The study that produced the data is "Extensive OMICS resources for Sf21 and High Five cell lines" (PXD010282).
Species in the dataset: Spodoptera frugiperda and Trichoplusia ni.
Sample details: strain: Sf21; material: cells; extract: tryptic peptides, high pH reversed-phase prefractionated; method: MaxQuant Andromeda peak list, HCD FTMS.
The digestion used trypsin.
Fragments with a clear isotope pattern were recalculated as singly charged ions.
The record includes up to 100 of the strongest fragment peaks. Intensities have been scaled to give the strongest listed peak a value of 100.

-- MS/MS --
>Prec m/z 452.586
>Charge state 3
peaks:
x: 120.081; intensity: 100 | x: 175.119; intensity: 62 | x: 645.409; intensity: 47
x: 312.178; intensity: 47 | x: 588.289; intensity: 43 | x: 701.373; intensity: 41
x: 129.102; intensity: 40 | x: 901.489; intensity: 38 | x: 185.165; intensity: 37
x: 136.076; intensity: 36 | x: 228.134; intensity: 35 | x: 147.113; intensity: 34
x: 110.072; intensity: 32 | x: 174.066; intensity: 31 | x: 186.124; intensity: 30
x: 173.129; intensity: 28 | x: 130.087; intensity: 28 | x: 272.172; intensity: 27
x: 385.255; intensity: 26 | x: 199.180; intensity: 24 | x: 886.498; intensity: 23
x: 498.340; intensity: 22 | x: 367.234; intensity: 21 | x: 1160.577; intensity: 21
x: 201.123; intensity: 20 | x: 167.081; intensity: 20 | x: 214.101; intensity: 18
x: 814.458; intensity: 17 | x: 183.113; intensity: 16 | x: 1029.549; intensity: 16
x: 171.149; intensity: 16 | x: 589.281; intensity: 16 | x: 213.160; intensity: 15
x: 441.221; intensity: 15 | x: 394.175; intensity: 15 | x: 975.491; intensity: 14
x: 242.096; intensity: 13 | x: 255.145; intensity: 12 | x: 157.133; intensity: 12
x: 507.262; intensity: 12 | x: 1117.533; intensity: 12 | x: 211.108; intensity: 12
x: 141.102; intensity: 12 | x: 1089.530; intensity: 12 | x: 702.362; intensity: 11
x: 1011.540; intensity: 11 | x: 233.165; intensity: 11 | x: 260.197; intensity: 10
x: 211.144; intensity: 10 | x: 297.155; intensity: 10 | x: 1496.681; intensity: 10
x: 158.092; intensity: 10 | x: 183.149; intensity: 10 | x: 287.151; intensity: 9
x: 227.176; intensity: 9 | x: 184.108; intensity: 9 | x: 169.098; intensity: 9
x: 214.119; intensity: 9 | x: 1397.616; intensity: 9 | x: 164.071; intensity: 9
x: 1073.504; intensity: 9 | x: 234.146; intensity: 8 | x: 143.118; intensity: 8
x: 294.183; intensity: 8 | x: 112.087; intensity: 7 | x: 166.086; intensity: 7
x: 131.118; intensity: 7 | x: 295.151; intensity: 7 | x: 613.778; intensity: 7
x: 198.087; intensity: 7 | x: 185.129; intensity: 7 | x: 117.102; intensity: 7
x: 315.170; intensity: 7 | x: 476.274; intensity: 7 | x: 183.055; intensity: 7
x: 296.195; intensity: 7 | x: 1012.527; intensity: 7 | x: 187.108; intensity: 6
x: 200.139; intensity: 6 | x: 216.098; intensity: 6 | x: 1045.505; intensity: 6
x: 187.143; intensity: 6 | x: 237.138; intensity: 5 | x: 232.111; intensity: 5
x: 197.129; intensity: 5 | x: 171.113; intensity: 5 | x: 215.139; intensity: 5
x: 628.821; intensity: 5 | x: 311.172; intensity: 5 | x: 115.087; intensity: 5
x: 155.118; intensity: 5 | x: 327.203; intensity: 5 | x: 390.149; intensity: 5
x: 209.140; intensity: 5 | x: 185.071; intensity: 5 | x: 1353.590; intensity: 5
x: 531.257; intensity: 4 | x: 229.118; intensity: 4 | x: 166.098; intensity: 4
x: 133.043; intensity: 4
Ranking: {"INVQSIIFEHR": "confident"}
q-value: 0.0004; Order not fixed by the main ion series: I1-N2
Assignments: 175.12 is y1 | 312.18 is y2 | 441.22 is y3 | 588.29 is y4 | 701.37 is y5 | 814.46 is y6 | 901.49 is y7 | 1029.55 is y8 | 228.13 is b2 | 327.20 is b3 | 158.09 is y1-NH3 | 295.15 is y2-NH3 | 1011.54 is y8-H2O | 1012.53 is y8-NH3 | 211.11 is b2-NH3 | 200.14 is a2 | 110.07 is Imm-H | 112.09 is Imm-R-NH3 | 120.08 is Imm-F